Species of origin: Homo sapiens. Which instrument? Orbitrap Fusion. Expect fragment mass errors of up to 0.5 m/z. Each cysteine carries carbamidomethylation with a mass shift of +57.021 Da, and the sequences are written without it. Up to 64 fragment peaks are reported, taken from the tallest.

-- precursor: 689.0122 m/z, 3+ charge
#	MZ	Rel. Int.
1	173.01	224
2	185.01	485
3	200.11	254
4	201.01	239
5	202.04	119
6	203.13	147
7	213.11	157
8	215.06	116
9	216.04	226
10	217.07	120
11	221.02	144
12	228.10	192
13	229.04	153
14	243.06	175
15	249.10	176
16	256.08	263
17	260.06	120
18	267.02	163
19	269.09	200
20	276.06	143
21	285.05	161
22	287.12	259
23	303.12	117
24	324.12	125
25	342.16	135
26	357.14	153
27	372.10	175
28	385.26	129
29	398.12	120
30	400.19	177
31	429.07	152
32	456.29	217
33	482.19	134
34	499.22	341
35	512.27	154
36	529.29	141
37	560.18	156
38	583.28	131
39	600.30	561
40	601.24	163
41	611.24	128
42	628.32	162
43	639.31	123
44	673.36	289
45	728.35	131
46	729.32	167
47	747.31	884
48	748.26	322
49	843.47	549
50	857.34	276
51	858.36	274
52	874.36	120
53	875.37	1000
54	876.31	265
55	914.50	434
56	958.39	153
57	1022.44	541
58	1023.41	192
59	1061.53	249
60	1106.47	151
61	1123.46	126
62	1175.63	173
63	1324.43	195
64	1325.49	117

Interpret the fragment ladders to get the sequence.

In neutral form, the 3+ precursor at m/z 689.0122 has a mass of 2064.015 Da.

Take water plus a proton (19.018) as the start and read the y series from the C-terminus:
y? 185.01: +165.99 = residues left unassigned
y? 256.08: +71.07 = A
y? 385.26: +129.18 = E
y? 499.22: +113.96 = N
y? 600.30: +101.08 = T
y? 747.31: +147.01 = F
y? 875.37: +128.06 = K/Q
y? 1022.44: +147.07 = F
y? 1123.46: +101.02 = T
y? 1324.43: +200.97 = tentatively N + S, order unknown
From the final y ion to the whole peptide (MH+): 740.59 = residues left unassigned

b ladder, starting at 1.007 for a proton, read from the N-terminus:
b2 173.01: +172.00 = tentatively A + T, or D + G, order unknown
b3 287.12: +114.11 = N
b4 400.19: +113.07 = L/I
b5 529.29: +129.10 = E
b6 628.32: +99.03 = V

From b 628.32, y 1324.43 and the neutral mass: 113.28 = L/I

These singly charged ions give only part of the sequence: {172.00}NLEVL{200.97}TF(K/Q)FTNEA{165.99}. I and L are not distinguished.

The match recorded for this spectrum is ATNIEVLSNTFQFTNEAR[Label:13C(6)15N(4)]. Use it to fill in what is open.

The gap of 172.00 is AT, calculated 172.085.
The gap of 200.97 is SN, calculated 201.075.
The gap of 165.99 is R[Label:13C(6)15N(4)], calculated 166.109.
The peptide's calculated mass is 2064.015 Da.

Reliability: high, 99%
Identified fragments: 173.01 = b2, 185.01 = y1, 256.08 = y2, 269.09 = b3-H2O, 287.12 = b3, 385.26 = y3, 400.19 = b4, 482.19 = y4-NH3, 499.22 = y4, 529.29 = b5, 600.30 = y5, 601.24 = y5 13C, 611.24 = b6-NH3, 628.32 = b6, 729.32 = y6-H2O, 747.31 = y6, 748.26 = y6 13C, 857.34 = y7-H2O, 875.37 = y7, 876.31 = y7 13C, 1022.44 = y8, 1023.41 = y8 13C, 1106.47 = y9-NH3, 1123.46 = y9, 1324.43 = y11, 1325.49 = y11 13C